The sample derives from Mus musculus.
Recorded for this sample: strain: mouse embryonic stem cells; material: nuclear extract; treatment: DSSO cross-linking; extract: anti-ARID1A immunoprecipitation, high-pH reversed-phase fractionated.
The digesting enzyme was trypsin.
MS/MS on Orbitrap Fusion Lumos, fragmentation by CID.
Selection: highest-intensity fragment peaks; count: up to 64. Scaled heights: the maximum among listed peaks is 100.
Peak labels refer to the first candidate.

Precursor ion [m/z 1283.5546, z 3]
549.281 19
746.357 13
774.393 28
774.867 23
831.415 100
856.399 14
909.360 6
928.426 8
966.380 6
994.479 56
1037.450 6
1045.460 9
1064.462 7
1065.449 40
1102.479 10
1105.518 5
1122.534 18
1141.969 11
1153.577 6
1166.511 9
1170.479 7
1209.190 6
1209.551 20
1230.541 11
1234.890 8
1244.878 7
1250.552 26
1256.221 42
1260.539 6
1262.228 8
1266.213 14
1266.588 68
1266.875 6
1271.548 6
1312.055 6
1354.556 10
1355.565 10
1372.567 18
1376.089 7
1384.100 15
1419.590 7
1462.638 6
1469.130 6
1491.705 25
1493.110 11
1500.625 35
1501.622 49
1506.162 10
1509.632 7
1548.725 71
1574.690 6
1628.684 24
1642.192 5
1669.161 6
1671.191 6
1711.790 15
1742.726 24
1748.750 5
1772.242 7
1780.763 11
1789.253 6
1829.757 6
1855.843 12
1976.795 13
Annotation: y5 (549.281); y7 (774.393); y8 (831.415); y9 (994.479); y10 (1122.534); y12 (1266.588); y14 (1491.705); y14^2 (746.357); y15 (1548.725); y15^2 (774.867); y16 (1711.790); y16^2 (856.399); y18 (1855.843); y18^2 (928.426); y20^2 (1045.460); y21^2 (1102.479); y22^2 (1166.511); y23^2 (1230.541); y26^2 (1384.100); b29^2 (1509.632); b35^2 (1789.253); y10-NH3 (1105.518); b9-NH3 (909.360); b10-NH3 (966.380); b11-H2O (1064.462); b11-NH3 (1065.449); b14-NH3 (1372.567); b15-NH3 (1500.625); b16-NH3 (1628.684); b17-NH3 (1742.726); b18-NH3 (1829.757); b19-NH3 (1976.795); b22-H2O^2 (1141.969); b23-H2O^2 (1170.479); b28-NH3^2 (1419.590); b32-NH3^2 (1642.192); prec-CH4SO^3 (1262.228); b15-NH3 isotope (1501.622)
Best match: QPSGGQM[Oxidation]HSGVGSYQQNSM[Oxidation]GSYGPQGSQYGPQGGYPR
Probability correct: 0.99
Competing matches: n/a
PTMs: oxidation on M7 and oxidation on M19; Molecular formula: C160H234N50O58S2; Precursor mass error: +2.1 ppm; Intensity explained: 76%; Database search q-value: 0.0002; Protein match: AT-rich interactive domain-containing protein 1A (Arid1a, A2BH40); Position in protein: 776-812; Order taken from the database: Q1-V11, G12-Y14, S18-M19, G20-S21, P24-Q25, G26-S27, P31-Q32, G33-Y35, P36-R37